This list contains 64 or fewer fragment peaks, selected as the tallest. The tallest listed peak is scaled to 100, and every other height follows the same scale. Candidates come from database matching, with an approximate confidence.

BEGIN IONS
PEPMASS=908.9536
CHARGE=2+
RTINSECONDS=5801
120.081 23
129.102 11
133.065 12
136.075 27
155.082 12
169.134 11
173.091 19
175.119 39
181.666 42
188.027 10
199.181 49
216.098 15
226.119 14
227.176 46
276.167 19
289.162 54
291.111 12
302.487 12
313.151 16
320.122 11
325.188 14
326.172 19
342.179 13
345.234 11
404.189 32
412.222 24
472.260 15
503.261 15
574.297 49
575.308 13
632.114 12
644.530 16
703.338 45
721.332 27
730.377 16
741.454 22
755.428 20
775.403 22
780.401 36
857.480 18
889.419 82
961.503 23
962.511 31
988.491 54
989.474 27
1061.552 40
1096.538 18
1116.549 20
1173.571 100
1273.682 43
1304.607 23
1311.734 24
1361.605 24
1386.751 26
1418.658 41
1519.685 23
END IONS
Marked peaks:
* 175.12 = y1
* 289.16 = y2
* 404.19 = y3
* 503.26 = y4
* 574.30 = y5
* 703.34 = y6
* 889.42 = y7
* 988.49 = y8
* 1116.55 = y9
* 1173.57 = y10
* 1304.61 = y11
* 1361.61 = y12
* 1418.66 = y13
* 1519.69 = y14
* 227.18 = b2
* 199.18 = a2
* 155.08 = int(AT-H2O)
* 173.09 = int(AT)
* 216.10 = int(TGG)
Leading candidate: LIATGGMGQVWEAVDNR
Assignment confidence: almost certain, 99%
Next best: none
PTMs: none
Calculated monoisotopic mass: 1815.8938 Da
Error: -0.6 ppm
Matched intensity: 50%
Cleavages seen: 15 of 16
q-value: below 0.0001
Source protein: Serine/threonine-protein kinase PknA (pknA, P9WI83)
Species: Mycobacterium tuberculosis
Residues the ladder does not order: none

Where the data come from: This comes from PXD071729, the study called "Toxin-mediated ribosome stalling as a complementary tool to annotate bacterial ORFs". Biological source: Mycobacterium tuberculosis H37Rv. The proteins had been digested by trypsin. Acquisition instrument: Orbitrap Eclipse.